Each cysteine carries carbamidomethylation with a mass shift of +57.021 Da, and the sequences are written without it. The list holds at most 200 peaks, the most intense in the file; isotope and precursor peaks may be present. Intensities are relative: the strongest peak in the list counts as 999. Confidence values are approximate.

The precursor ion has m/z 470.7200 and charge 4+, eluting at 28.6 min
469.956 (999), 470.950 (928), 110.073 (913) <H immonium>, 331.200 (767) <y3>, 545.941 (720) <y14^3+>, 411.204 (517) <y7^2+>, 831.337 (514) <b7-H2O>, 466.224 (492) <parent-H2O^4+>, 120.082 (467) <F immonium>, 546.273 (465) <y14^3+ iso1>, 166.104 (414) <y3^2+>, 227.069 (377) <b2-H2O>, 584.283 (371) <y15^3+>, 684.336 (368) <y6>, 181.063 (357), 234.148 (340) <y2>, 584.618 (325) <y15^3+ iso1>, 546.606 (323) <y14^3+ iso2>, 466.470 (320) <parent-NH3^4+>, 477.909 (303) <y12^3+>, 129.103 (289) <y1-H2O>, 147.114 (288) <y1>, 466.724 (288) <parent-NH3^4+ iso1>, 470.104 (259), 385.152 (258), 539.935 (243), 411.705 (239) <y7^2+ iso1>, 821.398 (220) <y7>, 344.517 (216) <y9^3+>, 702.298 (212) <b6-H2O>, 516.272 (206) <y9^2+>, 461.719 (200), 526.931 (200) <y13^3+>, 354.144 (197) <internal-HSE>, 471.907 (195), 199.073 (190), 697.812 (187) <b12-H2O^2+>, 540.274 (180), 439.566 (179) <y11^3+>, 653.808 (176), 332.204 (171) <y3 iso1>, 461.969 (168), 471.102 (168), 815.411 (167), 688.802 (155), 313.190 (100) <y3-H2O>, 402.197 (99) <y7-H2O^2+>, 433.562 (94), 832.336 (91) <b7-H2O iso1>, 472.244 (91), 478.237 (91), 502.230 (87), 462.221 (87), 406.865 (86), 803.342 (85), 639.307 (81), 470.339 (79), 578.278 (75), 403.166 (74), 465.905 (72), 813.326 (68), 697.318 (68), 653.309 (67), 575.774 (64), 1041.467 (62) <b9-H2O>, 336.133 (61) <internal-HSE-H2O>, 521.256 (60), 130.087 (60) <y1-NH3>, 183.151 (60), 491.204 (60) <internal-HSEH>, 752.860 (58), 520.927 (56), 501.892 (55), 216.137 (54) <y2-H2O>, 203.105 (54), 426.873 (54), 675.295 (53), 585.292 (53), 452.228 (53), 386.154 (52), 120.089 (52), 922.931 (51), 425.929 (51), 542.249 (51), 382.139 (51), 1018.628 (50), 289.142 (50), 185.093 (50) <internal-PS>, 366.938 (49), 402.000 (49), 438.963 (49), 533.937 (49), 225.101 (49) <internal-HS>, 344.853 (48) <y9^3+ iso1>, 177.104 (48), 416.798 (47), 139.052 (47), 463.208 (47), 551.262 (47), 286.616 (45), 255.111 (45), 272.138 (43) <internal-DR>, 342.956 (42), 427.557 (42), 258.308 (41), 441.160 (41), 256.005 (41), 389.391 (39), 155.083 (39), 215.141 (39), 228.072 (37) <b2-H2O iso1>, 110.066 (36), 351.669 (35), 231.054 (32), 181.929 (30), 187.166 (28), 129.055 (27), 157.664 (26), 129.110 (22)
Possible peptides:
1. EN[+0.9840]GFDREPLHSEHPSK - 99%
Modified residues: deamidation on N2
Formula: C80H118N24O29
Theoretical neutral mass: 1878.8497 Da
Precursor mass error: +0.7 ppm
Explained intensity: 60%
Protein match: Protein CBFA2T1 (RUNX1T1, Q06455)
Position in protein: 250-265
Precursor neutral mass: 1878.851 Da

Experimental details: Organism: Homo sapiens. The peptides come from proteins digested with trypsin. Peptide fragmentation: HCD.